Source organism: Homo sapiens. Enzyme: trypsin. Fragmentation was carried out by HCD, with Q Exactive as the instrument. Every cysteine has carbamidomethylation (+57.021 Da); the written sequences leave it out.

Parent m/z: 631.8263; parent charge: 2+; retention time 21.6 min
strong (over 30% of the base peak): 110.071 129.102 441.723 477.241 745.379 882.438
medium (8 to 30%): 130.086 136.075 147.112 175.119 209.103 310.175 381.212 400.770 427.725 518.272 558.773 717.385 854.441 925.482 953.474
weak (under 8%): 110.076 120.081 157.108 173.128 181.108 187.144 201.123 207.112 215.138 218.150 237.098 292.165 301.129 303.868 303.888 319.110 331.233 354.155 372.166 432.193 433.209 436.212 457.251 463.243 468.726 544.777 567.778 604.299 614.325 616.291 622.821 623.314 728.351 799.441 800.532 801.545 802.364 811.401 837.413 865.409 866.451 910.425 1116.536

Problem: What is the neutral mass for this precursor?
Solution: The m/z less the proton mass (1.00728), all multiplied by 2, is 1261.638 Da.

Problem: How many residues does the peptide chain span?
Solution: The peptide has 10 residues.

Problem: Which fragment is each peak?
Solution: imm. H at 110.071, imm. F at 120.081, y1-H2O at 129.102, y1-NH3 at 130.086, imm. Y at 136.075, y1 at 147.112, int. HA-CO at 181.108, int. HA at 209.103, y2-H2O at 292.165, y2 at 310.175, int. HAY at 372.166, y3 at 381.212, b7-NH3++ at 433.209, a3 at 436.212, b7++ at 441.723, b8-NH3++ at 468.726, b8++ at 477.241, y4 at 518.272, b9++ at 558.773, y5-NH3 at 614.325, parent-H2O++ at 622.821, parent-NH3++ at 623.314, a6 at 717.385, b6-NH3 at 728.351, b6 at 745.379, y7 at 799.441, a7 at 854.441, b7-NH3 at 865.409, b7 at 882.438, a8 at 925.482, b8 at 953.474, b9 at 1116.536

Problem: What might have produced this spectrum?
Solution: RCFPAIHAYK (confidence 0.99)

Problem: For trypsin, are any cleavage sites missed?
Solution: 1, on the C-terminal side of R1.